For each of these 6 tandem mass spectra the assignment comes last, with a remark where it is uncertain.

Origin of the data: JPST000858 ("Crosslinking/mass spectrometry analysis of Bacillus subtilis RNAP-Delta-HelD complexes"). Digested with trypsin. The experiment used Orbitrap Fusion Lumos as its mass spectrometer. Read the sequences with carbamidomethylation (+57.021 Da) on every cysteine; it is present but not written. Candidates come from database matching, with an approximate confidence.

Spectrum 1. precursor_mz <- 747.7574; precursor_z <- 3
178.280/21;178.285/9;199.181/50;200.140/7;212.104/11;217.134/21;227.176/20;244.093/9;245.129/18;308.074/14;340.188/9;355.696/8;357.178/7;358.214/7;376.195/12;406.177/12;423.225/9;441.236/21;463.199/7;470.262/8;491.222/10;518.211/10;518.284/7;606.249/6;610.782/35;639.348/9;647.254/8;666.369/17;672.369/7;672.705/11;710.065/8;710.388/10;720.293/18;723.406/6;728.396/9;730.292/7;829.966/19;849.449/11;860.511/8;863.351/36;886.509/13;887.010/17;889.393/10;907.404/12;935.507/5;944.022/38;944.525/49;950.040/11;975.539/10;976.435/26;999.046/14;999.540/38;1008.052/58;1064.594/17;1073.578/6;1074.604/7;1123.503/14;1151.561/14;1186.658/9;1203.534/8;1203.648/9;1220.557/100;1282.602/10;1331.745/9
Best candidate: LLQDIDLVKEVDTLKEELK [0.99]
Mods: none | Backbone bonds with an ion: 11 of 18 | Observed mass: 2240.250 Da | Residues whose order the peaks leave open: D6-V8, T13-K15, E16-K19
Annotation:
178.280/21 none;178.285/9 none;199.181/50 a(2);200.140/7 none;212.104/11 none;217.134/21 none;227.176/20 b(2);244.093/9 none;245.129/18 none;308.074/14 none;340.188/9 none;355.696/8 none;357.178/7 internal-LQD;358.214/7 none;376.195/12 none;406.177/12 none;423.225/9 none;441.236/21 none;463.199/7 none;470.262/8 b(4);491.222/10 none;518.211/10 none;518.284/7 y(4);606.249/6 none;610.782/35 none;639.348/9 none;647.254/8 none;666.369/17 none;672.369/7 y(17)(3+);672.705/11 y(17)(3+) 13C;710.065/8 y(18)(3+);710.388/10 none;720.293/18 none;723.406/6 none;728.396/9 none;730.292/7 none;829.966/19 y(14)(2+);849.449/11 none;860.511/8 y(7);863.351/36 none;886.509/13 y(15)(2+);887.010/17 y(15)(2+) 13C;889.393/10 none;907.404/12 none;935.507/5 y(16)-17(2+);944.022/38 y(16)(2+);944.525/49 y(16)(2+) 13C;950.040/11 none;975.539/10 y(8);976.435/26 none;999.046/14 y(17)-18(2+);999.540/38 y(17)-17(2+);1008.052/58 y(17)(2+);1064.594/17 y(18)(2+);1073.578/6 none;1074.604/7 y(9);1123.503/14 none;1151.561/14 none;1186.658/9 none;1203.534/8 none;1203.648/9 y(10);1220.557/100 none;1282.602/10 none;1331.745/9 y(11)

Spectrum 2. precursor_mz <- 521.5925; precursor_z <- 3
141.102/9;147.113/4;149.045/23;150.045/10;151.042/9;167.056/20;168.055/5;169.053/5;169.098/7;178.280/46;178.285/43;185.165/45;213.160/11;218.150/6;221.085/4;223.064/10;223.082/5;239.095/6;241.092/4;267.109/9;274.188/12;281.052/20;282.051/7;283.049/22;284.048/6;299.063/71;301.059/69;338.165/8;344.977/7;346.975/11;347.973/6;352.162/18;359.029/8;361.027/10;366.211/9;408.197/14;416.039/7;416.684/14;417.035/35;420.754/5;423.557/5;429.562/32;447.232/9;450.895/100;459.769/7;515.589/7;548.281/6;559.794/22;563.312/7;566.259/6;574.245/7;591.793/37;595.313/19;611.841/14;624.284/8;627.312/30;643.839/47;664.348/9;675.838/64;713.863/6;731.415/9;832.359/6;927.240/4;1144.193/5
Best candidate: HEIEGHEPM(+15.99)AVVAK [0.90]
Mods: oxidation on M9 | Backbone bonds with an ion: 7 of 13 | Observed mass: 1561.756 Da | Residues whose order the peaks leave open: H1-E2, I3-G5, P8-A10
Annotation:
141.102/9 none;147.113/4 y(1);149.045/23 none;150.045/10 none;151.042/9 none;167.056/20 none;168.055/5 none;169.053/5 none;169.098/7 none;178.280/46 none;178.285/43 none;185.165/45 none;213.160/11 none;218.150/6 y(2);221.085/4 none;223.064/10 none;223.082/5 none;239.095/6 none;241.092/4 none;267.109/9 b(2);274.188/12 none;281.052/20 none;282.051/7 none;283.049/22 none;284.048/6 none;299.063/71 none;301.059/69 none;338.165/8 none;344.977/7 none;346.975/11 none;347.973/6 none;352.162/18 b(6)(2+);359.029/8 none;361.027/10 none;366.211/9 y(7)(2+);408.197/14 none;416.039/7 none;416.684/14 b(7)(2+);417.035/35 none;420.754/5 none;423.557/5 none;429.562/32 none;447.232/9 none;450.895/100 none;459.769/7 none;515.589/7 precursor-18(3+);548.281/6 none;559.794/22 none;563.312/7 none;566.259/6 b(5);574.245/7 b(10)(2+);591.793/37 none;595.313/19 none;611.841/14 none;624.284/8 none;627.312/30 none;643.839/47 none;664.348/9 none;675.838/64 none;713.863/6 none;731.415/9 y(7);832.359/6 b(7);927.240/4 none;1144.193/5 none

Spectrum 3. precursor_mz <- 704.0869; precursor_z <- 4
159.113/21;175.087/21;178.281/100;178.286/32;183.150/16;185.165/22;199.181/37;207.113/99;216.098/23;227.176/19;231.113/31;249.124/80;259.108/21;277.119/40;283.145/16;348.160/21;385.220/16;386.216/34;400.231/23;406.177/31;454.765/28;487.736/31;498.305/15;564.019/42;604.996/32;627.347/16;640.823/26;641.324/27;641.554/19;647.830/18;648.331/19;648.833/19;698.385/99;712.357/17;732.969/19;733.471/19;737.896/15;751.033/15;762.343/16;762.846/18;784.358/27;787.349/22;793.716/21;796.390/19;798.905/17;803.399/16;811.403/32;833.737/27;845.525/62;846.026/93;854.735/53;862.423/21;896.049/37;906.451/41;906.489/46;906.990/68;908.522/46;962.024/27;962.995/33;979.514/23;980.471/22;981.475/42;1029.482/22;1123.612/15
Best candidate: EFFESSQLSQFM(+15.99)DQANPLAELTHK [0.90]
Mods: oxidation on M12 | Backbone bonds with an ion: 6 of 23 | Observed mass: 2812.318 Da | Residues whose order the peaks leave open: E1-F2, F3-N16, P17-L18, T22-K24
Annotation:
159.113/21 none;175.087/21 none;178.281/100 none;178.286/32 none;183.150/16 none;185.165/22 none;199.181/37 none;207.113/99 none;216.098/23 none;227.176/19 none;231.113/31 none;249.124/80 a(2);259.108/21 b(2)-18;277.119/40 b(2);283.145/16 none;348.160/21 none;385.220/16 y(3);386.216/34 none;400.231/23 none;406.177/31 b(3)-18;454.765/28 y(8)(2+);487.736/31 none;498.305/15 y(4);564.019/42 none;604.996/32 none;627.347/16 y(5);640.823/26 none;641.324/27 none;641.554/19 none;647.830/18 none;648.331/19 none;648.833/19 none;698.385/99 y(6);712.357/17 none;732.969/19 none;733.471/19 none;737.896/15 none;751.033/15 none;762.343/16 none;762.846/18 none;784.358/27 none;787.349/22 none;793.716/21 none;796.390/19 none;798.905/17 none;803.399/16 none;811.403/32 none;833.737/27 none;845.525/62 none;846.026/93 none;854.735/53 none;862.423/21 none;896.049/37 none;906.451/41 none;906.489/46 none;906.990/68 none;908.522/46 y(8);962.024/27 none;962.995/33 none;979.514/23 none;980.471/22 none;981.475/42 none;1029.482/22 none;1123.612/15 none

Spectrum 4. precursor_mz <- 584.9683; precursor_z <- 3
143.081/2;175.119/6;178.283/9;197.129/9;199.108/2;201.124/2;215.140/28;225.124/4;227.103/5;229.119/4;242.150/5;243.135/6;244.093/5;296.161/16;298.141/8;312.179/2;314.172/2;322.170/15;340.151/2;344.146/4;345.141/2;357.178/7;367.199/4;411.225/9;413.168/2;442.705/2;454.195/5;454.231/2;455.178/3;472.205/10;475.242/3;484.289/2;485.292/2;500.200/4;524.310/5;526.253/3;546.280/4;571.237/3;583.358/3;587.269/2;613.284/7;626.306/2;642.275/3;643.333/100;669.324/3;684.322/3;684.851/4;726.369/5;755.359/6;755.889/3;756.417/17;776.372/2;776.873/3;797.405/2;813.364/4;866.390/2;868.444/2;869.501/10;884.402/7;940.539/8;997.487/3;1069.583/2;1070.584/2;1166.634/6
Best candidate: EIAASDPEALIPAYHR [0.99]
Mods: none | Backbone bonds with an ion: 13 of 15 | Observed mass: 1751.883 Da | Residues whose order the peaks leave open: E1-I2, S5-D6
Annotation:
143.081/2 internal-AA;175.119/6 y(1);178.283/9 none;197.129/9 none;199.108/2 internal-PE-28;201.124/2 none;215.140/28 a(2);225.124/4 b(2)-18;227.103/5 internal-PE;229.119/4 none;242.150/5 none;243.135/6 b(2);244.093/5 none;296.161/16 b(3)-18;298.141/8 internal-PEA;312.179/2 y(2);314.172/2 b(3);322.170/15 y(5)(2+);340.151/2 none;344.146/4 none;345.141/2 internal-AASD;357.178/7 none;367.199/4 b(4)-18;411.225/9 internal-PEAL;413.168/2 internal-DPEA;442.705/2 none;454.195/5 none;454.231/2 b(5)-18;455.178/3 none;472.205/10 none;475.242/3 y(3);484.289/2 none;485.292/2 none;500.200/4 none;524.310/5 internal-PEALI;526.253/3 none;546.280/4 y(4);571.237/3 none;583.358/3 none;587.269/2 b(6);613.284/7 none;626.306/2 y(5)-17;642.275/3 none;643.333/100 y(5);669.324/3 none;684.322/3 b(7);684.851/4 y(12)(2+);726.369/5 none;755.359/6 none;755.889/3 y(14)(2+);756.417/17 y(6);776.372/2 none;776.873/3 none;797.405/2 none;813.364/4 b(8);866.390/2 b(9)-18;868.444/2 none;869.501/10 y(7);884.402/7 b(9);940.539/8 y(8);997.487/3 b(10);1069.583/2 y(9);1070.584/2 y(9) 13C;1166.634/6 y(10)

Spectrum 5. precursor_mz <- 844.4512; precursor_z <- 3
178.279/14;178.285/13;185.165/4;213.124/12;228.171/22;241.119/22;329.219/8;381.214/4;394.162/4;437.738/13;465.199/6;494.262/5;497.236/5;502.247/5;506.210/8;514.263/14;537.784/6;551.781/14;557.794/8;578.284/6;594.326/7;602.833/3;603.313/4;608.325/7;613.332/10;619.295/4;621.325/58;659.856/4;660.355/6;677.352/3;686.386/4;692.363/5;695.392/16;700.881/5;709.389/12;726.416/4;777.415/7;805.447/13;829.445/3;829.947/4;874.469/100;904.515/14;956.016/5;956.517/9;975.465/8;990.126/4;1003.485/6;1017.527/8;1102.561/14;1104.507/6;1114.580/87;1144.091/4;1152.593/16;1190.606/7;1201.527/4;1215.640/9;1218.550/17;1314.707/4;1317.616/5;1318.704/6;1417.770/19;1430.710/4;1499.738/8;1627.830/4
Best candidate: VKTYEAIVKGENIPEPGVPESFK [0.90]
Mods: none | Backbone bonds with an ion: 8 of 22 | Observed mass: 2530.332 Da | Residues whose order the peaks leave open: V1-K2, Y4-E5, G10-E20, S21-K23
Annotation:
178.279/14 none;178.285/13 none;185.165/4 none;213.124/12 none;228.171/22 b(2);241.119/22 none;329.219/8 b(3);381.214/4 y(3);394.162/4 internal-TYE;437.738/13 none;465.199/6 internal-TYEA;494.262/5 none;497.236/5 none;502.247/5 none;506.210/8 none;514.263/14 none;537.784/6 none;551.781/14 none;557.794/8 none;578.284/6 none;594.326/7 none;602.833/3 none;603.313/4 b(5)-18;608.325/7 none;613.332/10 none;619.295/4 none;621.325/58 b(5);659.856/4 none;660.355/6 none;677.352/3 none;686.386/4 none;692.363/5 b(6);695.392/16 none;700.881/5 none;709.389/12 none;726.416/4 none;777.415/7 none;805.447/13 b(7);829.445/3 none;829.947/4 none;874.469/100 none;904.515/14 b(8);956.016/5 y(18)(2+);956.517/9 y(18)(2+) 13C;975.465/8 none;990.126/4 none;1003.485/6 none;1017.527/8 none;1102.561/14 none;1104.507/6 none;1114.580/87 none;1144.091/4 y(21)-17(2+);1152.593/16 y(21)(2+);1190.606/7 none;1201.527/4 none;1215.640/9 none;1218.550/17 none;1314.707/4 b(12)-18;1317.616/5 none;1318.704/6 none;1417.770/19 none;1430.710/4 none;1499.738/8 y(14);1627.830/4 y(15)

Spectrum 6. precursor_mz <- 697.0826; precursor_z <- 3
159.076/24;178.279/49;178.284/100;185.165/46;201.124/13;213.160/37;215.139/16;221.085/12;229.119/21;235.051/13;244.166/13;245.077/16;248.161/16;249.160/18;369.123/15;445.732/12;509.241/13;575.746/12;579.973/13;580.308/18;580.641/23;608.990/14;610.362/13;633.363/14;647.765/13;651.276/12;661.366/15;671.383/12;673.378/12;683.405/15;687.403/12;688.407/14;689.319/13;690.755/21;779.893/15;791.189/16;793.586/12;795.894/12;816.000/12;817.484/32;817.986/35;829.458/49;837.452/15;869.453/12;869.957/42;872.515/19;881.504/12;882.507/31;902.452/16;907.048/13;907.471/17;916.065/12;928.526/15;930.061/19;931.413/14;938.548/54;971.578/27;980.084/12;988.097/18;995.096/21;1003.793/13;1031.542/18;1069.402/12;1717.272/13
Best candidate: no peptide assigned
Observed mass: 2088.226 Da